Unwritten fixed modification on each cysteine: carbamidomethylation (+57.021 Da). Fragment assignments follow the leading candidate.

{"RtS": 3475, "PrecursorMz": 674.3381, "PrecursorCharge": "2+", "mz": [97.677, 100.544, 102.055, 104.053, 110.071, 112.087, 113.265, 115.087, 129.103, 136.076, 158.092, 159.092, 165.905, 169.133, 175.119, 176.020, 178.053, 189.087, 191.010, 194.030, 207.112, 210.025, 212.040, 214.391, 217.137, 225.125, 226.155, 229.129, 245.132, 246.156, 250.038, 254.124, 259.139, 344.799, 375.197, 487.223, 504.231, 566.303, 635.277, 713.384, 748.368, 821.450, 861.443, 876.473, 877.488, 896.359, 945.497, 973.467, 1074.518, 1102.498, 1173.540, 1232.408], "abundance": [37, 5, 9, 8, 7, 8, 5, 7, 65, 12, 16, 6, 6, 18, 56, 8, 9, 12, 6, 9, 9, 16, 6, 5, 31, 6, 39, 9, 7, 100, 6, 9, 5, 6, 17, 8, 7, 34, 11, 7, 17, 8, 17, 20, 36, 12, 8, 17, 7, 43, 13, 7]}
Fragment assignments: {"imm. E": 102.055, "imm. M": 104.053, "imm. R-NH3": 112.087, "y1-NH3": 158.092, "y1": 175.119, "a2": 189.087, "internal-IM-CO": 217.137, "y2-NH3": 229.129, "internal-IM": 245.132, "y2": 246.156, "y3": 375.197, "b4": 487.223, "y4": 504.231, "y9++": 566.303, "y5": 635.277, "b6": 713.384, "y6": 748.368, "y7": 861.443, "b8": 973.467, "a9": 1074.518, "b9": 1102.498, "b10": 1173.540}
Best hit: SENRLIMEEAR
Conf.: 99%
PTMs: none
Calculated mass: 1346.6612 Da
Explained intensity: 54%
Bond coverage: 8 of 10
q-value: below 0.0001
Species: Leishmania tarentolae
Measured neutral mass: 1346.662 Da
Order not shown by the fragments: S1-E2, N3-R4

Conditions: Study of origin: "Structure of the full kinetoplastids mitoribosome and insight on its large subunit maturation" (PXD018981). The study's record names Leishmania tarentolae and Trypanosoma cruzi cruzi. The proteins had been digested by trypsin. How were the spectra acquired? On Q Exactive, using HCD.